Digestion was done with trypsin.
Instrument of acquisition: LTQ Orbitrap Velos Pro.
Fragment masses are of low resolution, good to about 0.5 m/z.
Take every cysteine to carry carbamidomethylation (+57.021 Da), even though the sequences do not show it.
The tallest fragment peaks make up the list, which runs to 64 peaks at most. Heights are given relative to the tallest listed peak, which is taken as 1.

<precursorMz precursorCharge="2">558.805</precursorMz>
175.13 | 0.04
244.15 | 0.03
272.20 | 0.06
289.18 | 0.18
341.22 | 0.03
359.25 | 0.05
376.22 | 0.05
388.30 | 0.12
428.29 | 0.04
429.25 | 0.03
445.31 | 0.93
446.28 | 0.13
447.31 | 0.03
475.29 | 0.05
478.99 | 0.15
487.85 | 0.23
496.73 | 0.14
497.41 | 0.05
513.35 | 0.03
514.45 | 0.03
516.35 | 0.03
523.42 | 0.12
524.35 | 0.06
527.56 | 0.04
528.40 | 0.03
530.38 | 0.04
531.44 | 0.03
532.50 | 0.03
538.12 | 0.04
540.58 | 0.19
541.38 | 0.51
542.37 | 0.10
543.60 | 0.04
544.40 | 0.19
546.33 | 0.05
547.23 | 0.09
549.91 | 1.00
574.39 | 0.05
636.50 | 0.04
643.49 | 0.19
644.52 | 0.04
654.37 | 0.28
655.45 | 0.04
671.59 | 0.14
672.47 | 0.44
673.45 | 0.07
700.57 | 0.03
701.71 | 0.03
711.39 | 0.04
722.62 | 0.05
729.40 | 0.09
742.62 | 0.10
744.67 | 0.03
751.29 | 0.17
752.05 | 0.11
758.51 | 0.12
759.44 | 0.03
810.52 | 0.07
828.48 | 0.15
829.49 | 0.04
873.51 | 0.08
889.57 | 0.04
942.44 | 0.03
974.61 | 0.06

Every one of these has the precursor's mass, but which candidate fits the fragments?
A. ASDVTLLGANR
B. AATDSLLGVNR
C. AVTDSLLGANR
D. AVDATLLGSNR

Which one? B, AATDSLLGVNR.

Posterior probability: 99%
Peak assignments: 175.13 y1, 244.15 b3, 272.20 y2-NH3, 289.18 y2, 341.22 b4-H2O, 359.25 b4, 388.30 y3, 445.31 y4, 446.28 b5, 447.31 b5 iso1, 478.99 y9-H2O++, 487.85 y9++, 523.42 y10++, 541.38 y5-NH3 or b6-H2O, 549.91 prec-H2O++, 654.37 b7-H2O, 655.45 b7-H2O iso1, 671.59 y6, 672.47 b7, 673.45 b7 iso1, 711.39 b8-H2O, 729.40 b8, 758.51 y7, 759.44 y7 iso1, 810.52 b9-H2O, 828.48 b9, 829.49 b9 iso1, 873.51 y8, 974.61 y9